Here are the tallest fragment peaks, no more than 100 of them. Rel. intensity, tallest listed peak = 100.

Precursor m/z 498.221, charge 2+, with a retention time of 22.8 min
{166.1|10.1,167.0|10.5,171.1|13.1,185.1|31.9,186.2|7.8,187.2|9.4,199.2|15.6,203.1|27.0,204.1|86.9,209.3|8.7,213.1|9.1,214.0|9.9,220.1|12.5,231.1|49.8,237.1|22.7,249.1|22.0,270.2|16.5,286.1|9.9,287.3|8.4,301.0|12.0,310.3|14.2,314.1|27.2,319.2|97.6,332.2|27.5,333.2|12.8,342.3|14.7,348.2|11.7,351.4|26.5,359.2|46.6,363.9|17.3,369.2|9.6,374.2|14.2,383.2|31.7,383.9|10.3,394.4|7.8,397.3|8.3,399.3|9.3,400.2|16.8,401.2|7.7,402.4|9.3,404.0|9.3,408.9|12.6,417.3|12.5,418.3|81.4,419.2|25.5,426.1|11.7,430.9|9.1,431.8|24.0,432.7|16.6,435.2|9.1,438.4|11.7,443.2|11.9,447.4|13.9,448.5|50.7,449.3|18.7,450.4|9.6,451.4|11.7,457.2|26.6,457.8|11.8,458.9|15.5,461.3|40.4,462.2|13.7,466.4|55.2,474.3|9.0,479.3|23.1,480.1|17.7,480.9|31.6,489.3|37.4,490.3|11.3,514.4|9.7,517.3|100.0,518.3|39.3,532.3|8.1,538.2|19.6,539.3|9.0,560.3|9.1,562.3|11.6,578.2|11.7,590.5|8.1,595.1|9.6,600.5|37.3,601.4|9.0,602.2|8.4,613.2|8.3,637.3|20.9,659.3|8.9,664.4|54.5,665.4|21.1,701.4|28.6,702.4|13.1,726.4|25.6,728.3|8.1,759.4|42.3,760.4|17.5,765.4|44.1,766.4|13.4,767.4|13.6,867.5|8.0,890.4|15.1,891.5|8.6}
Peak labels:
mz,ion
204.1,y2 +GK
319.2,y3 +D
418.3,y4 +V
517.3,y5 +V
664.4,y6 +M(ox)
765.4,y7 +T
383.2,y7++
231.1,b2 +DD
332.2,b3 +T
479.3,b4 +M(ox)
578.2,b5 +V
187.2,y2-NH3
400.2,y4-H2O
213.1,b2-H2O
314.1,b3-H2O
560.3,b5-H2O
659.3,b6-H2O
203.1,a2
489.3,p-H2O++
419.2,y4 M+1
518.3,y5 M+1
665.4,y6 M+1
766.4,y7 M+1
Proposed sequence: DDTM(ox)VVDGK 99%
Chemical formula: C39H66N10O18S | Calculated mass: 994.4277 Da | Share of listed intensity explained: 41% | Cleavages seen: 6 of 8 | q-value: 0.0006 | Observed mass: 994.427 Da

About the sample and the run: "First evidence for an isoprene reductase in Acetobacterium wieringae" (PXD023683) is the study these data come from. Sample conditions: organism: enrichment culture (Acetobacterium wieringae and Comamonas sp.); material: cells; medium: H2/bicarbonate minimal medium; treatment: isoprene; time: 10 days. Proteolysis: trypsin. Recorded with HCD fragmentation (instrument: Orbitrap Fusion Lumos). Fragment masses are of low resolution, good to about 0.5 m/z.